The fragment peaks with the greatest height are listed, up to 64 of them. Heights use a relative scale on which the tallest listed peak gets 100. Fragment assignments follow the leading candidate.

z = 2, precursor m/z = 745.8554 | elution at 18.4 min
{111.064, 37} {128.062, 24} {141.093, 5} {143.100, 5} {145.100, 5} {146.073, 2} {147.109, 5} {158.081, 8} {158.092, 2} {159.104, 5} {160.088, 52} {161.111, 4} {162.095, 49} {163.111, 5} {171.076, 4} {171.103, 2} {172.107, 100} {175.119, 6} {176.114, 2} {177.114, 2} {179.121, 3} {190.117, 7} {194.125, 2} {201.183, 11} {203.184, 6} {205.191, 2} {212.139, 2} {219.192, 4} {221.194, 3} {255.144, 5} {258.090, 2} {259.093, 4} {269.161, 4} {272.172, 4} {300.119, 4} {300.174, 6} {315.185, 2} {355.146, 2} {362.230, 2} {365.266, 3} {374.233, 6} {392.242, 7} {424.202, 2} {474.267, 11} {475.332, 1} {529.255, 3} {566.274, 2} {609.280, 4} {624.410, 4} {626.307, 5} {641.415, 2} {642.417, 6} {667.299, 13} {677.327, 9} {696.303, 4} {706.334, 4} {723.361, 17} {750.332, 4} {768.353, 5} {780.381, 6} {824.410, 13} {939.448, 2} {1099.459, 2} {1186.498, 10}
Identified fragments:
ion	m/z
y1-NH3	158.092
y1	175.119
y2-NH3	255.144
y2	272.172
b1	392.242
y4	529.255
y5-NH3	609.280
y5	626.307
b3	667.299
y6-NH3	706.334
y6	723.361
b4-H2O	750.332
b4	768.353
y7	824.410
y8	939.448
y9	1099.459
Top hit: (itraq8)-SC(cam)DTPPPC(cam)PR
How sure: 0.99
Modifications: an iTRAQ 8-plex tag on the N-terminus, carbamidomethylation on C2 and carbamidomethylation on C8 | Elemental formula: C54[13C]7H99N18[15N]O20S2 | Calculated mass: 1489.6960 Da | Organism: Homo sapiens | Neutral mass: 1489.696 Da | Order not fixed by the main ion series: P7-C8

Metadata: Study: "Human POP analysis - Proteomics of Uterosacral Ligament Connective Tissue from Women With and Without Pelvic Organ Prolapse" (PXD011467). The origin of the sample is Homo sapiens. Recorded for this sample: material: uterosacral ligament connective tissue. Digestion was done with trypsin. Spectra were acquired on Q Exactive.